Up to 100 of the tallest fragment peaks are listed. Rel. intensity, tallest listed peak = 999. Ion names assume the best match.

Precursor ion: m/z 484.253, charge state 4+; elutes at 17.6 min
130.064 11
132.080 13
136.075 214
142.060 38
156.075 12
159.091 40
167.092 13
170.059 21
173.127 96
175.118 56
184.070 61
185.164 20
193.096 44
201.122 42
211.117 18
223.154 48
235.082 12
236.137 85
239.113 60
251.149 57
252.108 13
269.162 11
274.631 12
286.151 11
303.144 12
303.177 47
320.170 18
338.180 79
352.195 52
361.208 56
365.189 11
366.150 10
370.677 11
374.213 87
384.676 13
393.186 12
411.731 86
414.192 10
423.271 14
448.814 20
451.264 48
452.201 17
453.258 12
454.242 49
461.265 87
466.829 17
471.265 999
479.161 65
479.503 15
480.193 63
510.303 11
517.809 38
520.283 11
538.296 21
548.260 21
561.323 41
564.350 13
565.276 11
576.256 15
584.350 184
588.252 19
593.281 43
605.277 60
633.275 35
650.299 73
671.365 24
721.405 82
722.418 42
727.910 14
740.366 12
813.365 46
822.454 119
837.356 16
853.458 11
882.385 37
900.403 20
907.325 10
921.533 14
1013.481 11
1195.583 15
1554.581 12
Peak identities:
m/z 136.075: imm. Y
m/z 173.127: SL-CO internal
m/z 175.118: y1
m/z 201.122: SL internal
m/z 211.117: TH-CO internal
m/z 223.154: HL-CO internal
m/z 236.137: y5^2
m/z 239.113: TH internal
m/z 251.149: HL internal
m/z 252.108: NH internal
m/z 286.151: y3-NH3
m/z 303.177: y3
m/z 320.170: VTH-H2O internal
m/z 338.180: VTH internal
m/z 352.195: THI internal
m/z 361.208: y7^2
m/z 365.189: NHL internal
m/z 366.150: NNH internal
m/z 374.213: y4
m/z 411.731: y8^2
m/z 451.264: LVTH internal
m/z 452.201: a4
m/z 454.242: y5-NH3
m/z 461.265: y9^2
m/z 471.265: y5
m/z 480.193: b4
m/z 517.809: y10^2
m/z 548.260: b10-NH3^2
m/z 561.323: y11^2
m/z 576.256: b5-NH3
m/z 584.350: y6
m/z 593.281: b5
m/z 633.275: b6-NH3
m/z 650.299: b6
m/z 671.365: y13^2
m/z 721.405: y7
m/z 727.910: y14^2
m/z 813.365: b7
m/z 822.454: y8
m/z 853.458: y16^2
m/z 882.385: b8-H2O
m/z 900.403: b8
m/z 921.533: y9
m/z 1013.481: b9
m/z 1195.583: b11-H2O
Ranked matches:
#1 [Carbamidomethyl]-GNNHLGYSLVTHIPAGAR	0.55
#2 GNNH[Carbamidomethyl]LGYSLVTHIPAGAR	0.15
Localization is not certain.
Measured neutral mass: 1932.983 Da

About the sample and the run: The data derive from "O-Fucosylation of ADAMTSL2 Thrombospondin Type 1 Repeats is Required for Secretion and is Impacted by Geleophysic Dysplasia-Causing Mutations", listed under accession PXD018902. The analysed material came from Mus musculus. Sample details: strain: HEK293T (expression host); material: purified recombinant ADAMTSL2-Myc-6xHis protein. The digest was prepared with trypsin. Spectra from Q Exactive, fragmentation method HCD.